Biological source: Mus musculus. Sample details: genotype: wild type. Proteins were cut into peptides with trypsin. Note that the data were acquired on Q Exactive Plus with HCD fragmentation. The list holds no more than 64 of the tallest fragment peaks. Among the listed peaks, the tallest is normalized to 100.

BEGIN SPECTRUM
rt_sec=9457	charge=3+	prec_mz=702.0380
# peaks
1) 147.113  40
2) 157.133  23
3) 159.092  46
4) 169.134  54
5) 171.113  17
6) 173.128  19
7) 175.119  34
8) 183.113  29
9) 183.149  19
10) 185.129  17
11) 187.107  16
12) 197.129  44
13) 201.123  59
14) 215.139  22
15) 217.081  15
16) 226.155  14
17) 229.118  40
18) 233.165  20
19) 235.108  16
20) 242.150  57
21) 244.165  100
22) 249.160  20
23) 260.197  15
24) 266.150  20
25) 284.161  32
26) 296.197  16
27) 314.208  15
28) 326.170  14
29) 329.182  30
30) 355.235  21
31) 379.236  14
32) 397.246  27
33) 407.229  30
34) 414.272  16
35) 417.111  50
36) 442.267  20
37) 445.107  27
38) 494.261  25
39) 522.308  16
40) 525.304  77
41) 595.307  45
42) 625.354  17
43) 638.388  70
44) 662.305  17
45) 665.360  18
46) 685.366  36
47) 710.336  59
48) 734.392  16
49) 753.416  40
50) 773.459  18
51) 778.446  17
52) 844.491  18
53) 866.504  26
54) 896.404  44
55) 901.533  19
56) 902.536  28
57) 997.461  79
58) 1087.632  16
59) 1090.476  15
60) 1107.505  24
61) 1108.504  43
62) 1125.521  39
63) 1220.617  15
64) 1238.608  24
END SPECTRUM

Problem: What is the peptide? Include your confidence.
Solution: LDPVSLQILQTWN(+0.98)TSYPK, very strong, 99%

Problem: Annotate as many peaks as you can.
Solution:
ion	m/z
y1 +K	147.113
y2 +P	244.165
y3 +Y	407.229
y4 +S	494.261
y5 +T	595.307
y6 +N(+0.98)	710.336
y8 +TW	997.461
y9 +Q	1125.521
y10 +L	1238.608
b2 +LD	229.118
b3 +P	326.170
b6 +VSL	625.354
b7 +Q	753.416
b8 +I	866.504
y2-H2O	226.155
y9-H2O	1107.505
y9-NH3	1108.504
a2	201.123
PV-CO internal	169.134
VS internal	187.107
PV internal	197.129
N(+0.98)T internal	217.081
LQ internal	242.150
PVS-H2O internal	266.150
PVS internal	284.161
SLQ internal	329.182
LQI internal	355.235
PVSL internal	397.246
SLQI internal	442.267
PVSLQ internal	525.304
PVSLQI internal	638.388
immonium W	159.092

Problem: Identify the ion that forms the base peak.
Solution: mz=244.165; ion=y2; description=the last 2 residues (PK), charge 1+

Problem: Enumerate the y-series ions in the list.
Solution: y1, y2, y3, y4, y5, y6, y8, y9 and y10.

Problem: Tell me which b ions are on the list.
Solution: b2, b3, b6, b7 and b8.

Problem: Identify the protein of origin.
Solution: Noelin (Olfm1, O88998), residues 382 to 399.